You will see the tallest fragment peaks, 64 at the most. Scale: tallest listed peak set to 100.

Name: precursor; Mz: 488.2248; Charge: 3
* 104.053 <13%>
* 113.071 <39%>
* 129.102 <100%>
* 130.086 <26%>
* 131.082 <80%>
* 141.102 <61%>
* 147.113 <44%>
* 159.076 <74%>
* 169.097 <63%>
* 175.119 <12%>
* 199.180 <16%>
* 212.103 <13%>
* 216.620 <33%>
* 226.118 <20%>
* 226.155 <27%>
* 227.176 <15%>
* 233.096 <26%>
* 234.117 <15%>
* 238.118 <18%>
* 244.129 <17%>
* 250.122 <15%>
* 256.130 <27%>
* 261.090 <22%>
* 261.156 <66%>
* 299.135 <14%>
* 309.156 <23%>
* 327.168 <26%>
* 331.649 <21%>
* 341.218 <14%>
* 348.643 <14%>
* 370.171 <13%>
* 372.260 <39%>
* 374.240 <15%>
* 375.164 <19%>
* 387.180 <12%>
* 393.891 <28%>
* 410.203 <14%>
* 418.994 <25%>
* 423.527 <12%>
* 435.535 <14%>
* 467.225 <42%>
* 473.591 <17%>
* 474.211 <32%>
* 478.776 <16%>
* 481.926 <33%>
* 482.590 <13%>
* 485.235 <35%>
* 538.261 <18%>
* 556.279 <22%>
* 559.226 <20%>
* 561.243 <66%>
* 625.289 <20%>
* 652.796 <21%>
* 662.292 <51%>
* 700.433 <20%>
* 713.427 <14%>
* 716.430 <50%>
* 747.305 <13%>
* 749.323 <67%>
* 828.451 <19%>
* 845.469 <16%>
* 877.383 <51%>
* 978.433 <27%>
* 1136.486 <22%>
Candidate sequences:
  GTPASATGASTSSHCK (prob. 0.99)
Modified residues: none
Explained intensity: 58%
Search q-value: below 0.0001
Observed mass: 1461.653 Da
Order not fixed by the main ion series: G1-T2, S5-A6, G8-A9
Assigned peaks: y_1 147.11, y_2 250.12, y_3 387.18, y_4 474.21, y_5 561.24, y_6 662.29, y_6 2+ 331.65, y_7 749.32, y_7 2+ 375.16, y_9 877.38, y_10 978.43, y_12 1136.49, y_14 2+ 652.80, y_14 3+ 435.54, b_2 159.08, b_3 256.13, b_4 327.17, b_6 485.24, y_1-H2O 129.10, y_1-NH3 130.09, y_2-NH3 233.10, b_3-H2O 238.12, b_4-H2O 309.16, b_6-H2O 467.23, b_8-H2O 625.29, a_2 131.08, internal PA-CO 141.10, internal PA 169.10

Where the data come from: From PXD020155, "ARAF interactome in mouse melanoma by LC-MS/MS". The sample analysed here came from Mus musculus. Experimental condition: strain: NRAS-mutated mouse melanoma cells; material: cultured melanoma cells; medium: HAM F-12 with 10% fetal bovine serum; extract: anti-ARAF immunoprecipitation, on-bead tryptic digest. Digested with trypsin. Spectra from Q Exactive HF-X, fragmentation method HCD.